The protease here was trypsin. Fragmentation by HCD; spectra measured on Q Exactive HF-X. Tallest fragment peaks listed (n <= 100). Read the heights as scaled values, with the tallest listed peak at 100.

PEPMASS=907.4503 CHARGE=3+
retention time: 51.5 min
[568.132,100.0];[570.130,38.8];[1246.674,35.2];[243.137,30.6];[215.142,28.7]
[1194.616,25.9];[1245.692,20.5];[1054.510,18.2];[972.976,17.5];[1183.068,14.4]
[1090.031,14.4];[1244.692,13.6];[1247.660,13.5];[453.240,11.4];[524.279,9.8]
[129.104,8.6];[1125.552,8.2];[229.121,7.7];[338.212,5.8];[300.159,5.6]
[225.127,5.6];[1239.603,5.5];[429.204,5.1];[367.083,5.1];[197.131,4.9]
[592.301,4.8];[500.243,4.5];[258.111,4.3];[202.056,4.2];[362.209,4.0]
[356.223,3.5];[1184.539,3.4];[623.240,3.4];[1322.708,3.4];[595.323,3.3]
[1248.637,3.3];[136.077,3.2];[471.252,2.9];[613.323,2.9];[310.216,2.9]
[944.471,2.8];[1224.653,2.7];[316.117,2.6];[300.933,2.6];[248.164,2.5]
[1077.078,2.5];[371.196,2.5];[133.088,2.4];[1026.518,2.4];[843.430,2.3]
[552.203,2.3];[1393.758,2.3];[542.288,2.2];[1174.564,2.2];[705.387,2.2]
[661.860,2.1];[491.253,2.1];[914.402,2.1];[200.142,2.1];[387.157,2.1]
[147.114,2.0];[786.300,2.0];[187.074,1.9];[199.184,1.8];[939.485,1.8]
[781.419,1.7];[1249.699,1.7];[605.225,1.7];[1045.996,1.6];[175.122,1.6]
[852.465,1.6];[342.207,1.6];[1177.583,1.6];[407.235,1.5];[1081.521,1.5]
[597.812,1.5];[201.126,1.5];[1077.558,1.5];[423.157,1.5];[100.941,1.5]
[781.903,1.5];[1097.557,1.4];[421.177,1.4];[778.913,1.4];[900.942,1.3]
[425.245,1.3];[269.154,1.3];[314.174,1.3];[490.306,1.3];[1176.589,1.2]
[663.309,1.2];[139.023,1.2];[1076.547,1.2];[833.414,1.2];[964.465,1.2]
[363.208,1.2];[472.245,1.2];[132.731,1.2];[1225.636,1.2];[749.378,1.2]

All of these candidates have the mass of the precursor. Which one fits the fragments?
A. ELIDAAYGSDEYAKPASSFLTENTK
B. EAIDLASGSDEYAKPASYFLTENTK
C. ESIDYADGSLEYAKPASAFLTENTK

ELIDAAYGSDEYAKPASSFLTENTK, choice A.

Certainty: firm
Ion assignments: y1-H2O (129.104) | immonium Y (136.077) | y1 (147.114) | int. DA (187.074) | int. AK (200.142) | int. ID-CO (201.126) | a2 (215.142) | b2-H2O (225.127) | int. ID (229.121) | b2 (243.137) | y2 (248.164) | int. DAA (258.111) | int. IDA (300.159) | b3-H2O (338.212) | int. LID (342.207) | b3 (356.223) | y3 (362.209) | int. YAK (363.208) | int. IDAA (371.196) | int. DAAY (421.177) | int. YGSD (423.157) | b4-H2O (453.240) | b4 (471.252) | y4 (491.253) | b5-H2O (524.279) | b5 (542.288) | y5 (592.301) | b6-H2O (595.323) | y11^2 (597.812) | b6 (613.323) | y12^2 (661.860) | y6 (705.387) | y14^2 (778.913) | b8 (833.414) | y15^2 (843.430) | y7 (852.465) | y16^2 (900.942) | y8 (939.485) | y17^2 (944.471) | y18-NH3^2 (964.465) | y18^2 (972.976) | y9 (1026.518) | y19-NH3^2 (1045.996) | y19^2 (1054.510) | y20-NH3^2 (1081.521) | y20^2 (1090.031) | y10 (1097.557) | y21^2 (1125.552) | y22-NH3^2 (1174.564) | y11-H2O (1176.589) | y11-NH3 (1177.583) | y22^2 (1183.068) | y11 (1194.616) | y23^2 (1239.603) | y12 (1322.708) | y13 (1393.758)